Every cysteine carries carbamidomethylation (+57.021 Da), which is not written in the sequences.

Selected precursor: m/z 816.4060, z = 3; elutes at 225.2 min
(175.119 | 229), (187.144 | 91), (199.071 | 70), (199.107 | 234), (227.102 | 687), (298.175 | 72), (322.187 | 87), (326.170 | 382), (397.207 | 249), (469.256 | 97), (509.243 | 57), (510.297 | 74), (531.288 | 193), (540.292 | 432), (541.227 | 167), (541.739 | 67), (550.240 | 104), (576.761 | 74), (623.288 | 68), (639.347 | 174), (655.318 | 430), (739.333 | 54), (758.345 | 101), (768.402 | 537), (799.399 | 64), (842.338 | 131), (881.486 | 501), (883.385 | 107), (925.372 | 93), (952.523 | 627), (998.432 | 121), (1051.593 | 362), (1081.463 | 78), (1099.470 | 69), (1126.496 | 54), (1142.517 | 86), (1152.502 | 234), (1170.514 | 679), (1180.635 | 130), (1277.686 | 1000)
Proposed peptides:
1. GVGGHTGGPYDTAPEVAILDAFFR (99%)
Modifications: none
Theoretical neutral mass: 2446.1917 Da
Precursor error: +1.8 ppm
Explained intensity: 86%
Observed mass: 2446.196 Da
Fragment matches: y1 at 175.119 | y2 at 322.187 | y3 at 469.256 | y4 at 540.292 | y5 at 655.318 | y6 at 768.402 | y7 at 881.486 | y8 at 952.523 | y9 at 1051.593 | y10 at 1180.635 | y11 at 1277.686 | y11^2 at 639.347 | b6 at 509.243 | b8 at 623.288 | b11 at 998.432 | b12 at 1099.470 | b12^2 at 550.240 | b13 at 1170.514 | b12-H2O at 1081.463 | b13-H2O at 1152.502 | b13-H2O^2 at 576.761 | b16-H2O^2 at 739.333 | a13 at 1142.517 | int PE-CO at 199.107 | int PE at 227.102 | int PEV at 326.170 | int APEV at 397.207

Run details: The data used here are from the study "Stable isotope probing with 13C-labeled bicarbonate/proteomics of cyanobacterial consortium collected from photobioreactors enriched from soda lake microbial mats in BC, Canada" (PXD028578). In terms of species, the sample is from Phormidium sp. OSCR. Sample conditions: material: cell pellet; treatment: 13C-bicarbonate (2% 13C); setting: stirred photobioreactor, 16:8 h light:dark. Proteins were subjected to digestion with trypsin. Fragment spectra were generated by HCD and measured on Q Exactive.